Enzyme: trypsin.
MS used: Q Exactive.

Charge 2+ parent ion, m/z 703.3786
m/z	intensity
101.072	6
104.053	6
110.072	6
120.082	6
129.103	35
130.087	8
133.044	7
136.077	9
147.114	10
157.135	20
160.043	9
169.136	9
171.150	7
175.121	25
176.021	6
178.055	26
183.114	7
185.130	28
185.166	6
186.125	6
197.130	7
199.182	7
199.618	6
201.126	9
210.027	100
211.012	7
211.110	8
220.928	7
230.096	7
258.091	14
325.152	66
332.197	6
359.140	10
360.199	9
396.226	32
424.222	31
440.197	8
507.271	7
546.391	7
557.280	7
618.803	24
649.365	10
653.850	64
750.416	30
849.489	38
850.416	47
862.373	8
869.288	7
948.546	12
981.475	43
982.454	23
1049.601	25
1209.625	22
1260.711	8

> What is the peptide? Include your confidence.
VPC(cam)TVVTGFLGAGK
Reliability: 0.99
Alternative assignments: n/a

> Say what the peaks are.
120.082 [imm F], 129.103 [y(1)-H2O], 130.087 [y(1)-NH3], 133.044 [imm C(cam)], 147.114 [y(1)], 169.136 [a(2)], 186.125 [y(2)-H2O], 197.130 [b(2)], 332.197 [y(4)], 359.140 [int(PC(cam)T)], 440.197 [b(4)-H2O], 557.280 [b(5)], 649.365 [y(7)], 653.850 [y(13)++], 750.416 [y(8)], 849.489 [y(9)], 948.546 [y(10)], 1049.601 [y(11)], 1209.625 [y(12)]

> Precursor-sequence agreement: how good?
The computed m/z is 703.3790; the error is therefore -0.6 ppm.